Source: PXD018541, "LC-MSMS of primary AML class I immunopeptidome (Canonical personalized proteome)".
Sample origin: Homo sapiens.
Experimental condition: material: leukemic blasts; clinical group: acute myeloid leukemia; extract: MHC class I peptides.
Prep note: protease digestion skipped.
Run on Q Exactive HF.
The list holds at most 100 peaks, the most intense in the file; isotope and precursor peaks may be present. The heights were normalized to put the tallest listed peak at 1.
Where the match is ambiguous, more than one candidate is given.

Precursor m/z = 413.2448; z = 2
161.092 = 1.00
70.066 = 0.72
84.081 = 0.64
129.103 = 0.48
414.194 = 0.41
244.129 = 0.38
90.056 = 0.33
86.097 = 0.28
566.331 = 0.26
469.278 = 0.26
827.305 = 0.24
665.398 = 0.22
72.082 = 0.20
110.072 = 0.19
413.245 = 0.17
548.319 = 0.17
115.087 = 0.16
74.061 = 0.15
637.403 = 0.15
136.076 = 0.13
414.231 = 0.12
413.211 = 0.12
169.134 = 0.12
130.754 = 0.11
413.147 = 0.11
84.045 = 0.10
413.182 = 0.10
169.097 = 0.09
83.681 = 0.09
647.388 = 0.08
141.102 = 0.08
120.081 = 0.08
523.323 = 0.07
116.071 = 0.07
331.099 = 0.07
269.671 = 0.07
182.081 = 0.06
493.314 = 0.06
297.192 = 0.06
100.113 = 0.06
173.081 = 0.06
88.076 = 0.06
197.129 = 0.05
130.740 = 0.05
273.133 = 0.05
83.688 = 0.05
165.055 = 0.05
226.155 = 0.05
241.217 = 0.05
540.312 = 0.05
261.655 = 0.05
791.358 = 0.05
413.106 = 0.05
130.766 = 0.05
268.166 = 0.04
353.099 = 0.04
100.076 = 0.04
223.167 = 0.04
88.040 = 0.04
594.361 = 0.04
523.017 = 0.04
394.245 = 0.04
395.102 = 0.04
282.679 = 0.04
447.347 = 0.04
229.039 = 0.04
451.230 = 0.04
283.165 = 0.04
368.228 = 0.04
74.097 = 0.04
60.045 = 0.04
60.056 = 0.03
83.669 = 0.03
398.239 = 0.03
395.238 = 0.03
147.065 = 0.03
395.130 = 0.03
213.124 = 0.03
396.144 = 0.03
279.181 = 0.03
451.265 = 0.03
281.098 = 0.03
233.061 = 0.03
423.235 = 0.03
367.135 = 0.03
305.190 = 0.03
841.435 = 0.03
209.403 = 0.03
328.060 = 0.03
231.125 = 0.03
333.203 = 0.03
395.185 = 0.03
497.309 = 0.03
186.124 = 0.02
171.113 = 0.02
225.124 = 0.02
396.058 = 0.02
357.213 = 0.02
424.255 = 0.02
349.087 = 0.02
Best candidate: APKATPVAA (prob. 0.99)
PTMs: none; Elemental formula: C37H64N10O11; Share of listed intensity explained: 46%; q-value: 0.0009; Observed mass: 824.475 Da; Residues whose order the peaks leave open: A1-P2
Identified fragments:
70.066,imm(P)
72.082,imm(V)
74.061,imm(T)
84.081,imm(K-NH3)
90.056,y1
141.102,a2
161.092,y2
169.097,b2
268.166,int PVA
279.181,b3-H2O
297.192,b3
333.203,b7^2
357.213,y4
368.228,b4
398.239,int PKAT
413.245,precursor^2
451.265,b5-H2O
469.278,b5
548.319,b6-H2O
566.331,b6
594.361,int PKATPV
637.403,a7
647.388,b7-H2O
665.398,b7